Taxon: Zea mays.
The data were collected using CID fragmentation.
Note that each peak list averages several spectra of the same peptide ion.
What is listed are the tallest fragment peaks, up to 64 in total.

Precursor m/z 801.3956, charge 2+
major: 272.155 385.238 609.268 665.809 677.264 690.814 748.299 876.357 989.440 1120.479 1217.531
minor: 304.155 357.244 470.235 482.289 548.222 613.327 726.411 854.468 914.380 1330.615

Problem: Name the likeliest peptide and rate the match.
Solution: SAILPMLQAEEDER, 99%

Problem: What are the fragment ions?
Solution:
* 272.155 = b_3
* 304.155 = y_2
* 357.244 = a_4
* 385.238 = b_4
* 470.235 = internal PMLQ
* 482.289 = b_5
* 548.222 = y_4
* 609.268 = y_10++
* 613.327 = b_6
* 665.809 = y_11++
* 677.264 = y_5
* 726.411 = b_7
* 748.299 = y_6
* 854.468 = b_8
* 876.357 = y_7
* 989.440 = y_8
* 1120.479 = y_9
* 1217.531 = y_10
* 1330.615 = y_11

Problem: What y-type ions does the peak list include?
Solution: y2, y4, y5, y6, y7, y8, y9, y10 and y11.

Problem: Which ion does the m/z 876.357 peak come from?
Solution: Assignment for m/z 876.357: y_7, i.e. the last 7 residues (QAEEDER), charge 1+.

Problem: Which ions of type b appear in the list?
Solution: b3, b4, b5, b6, b7 and b8.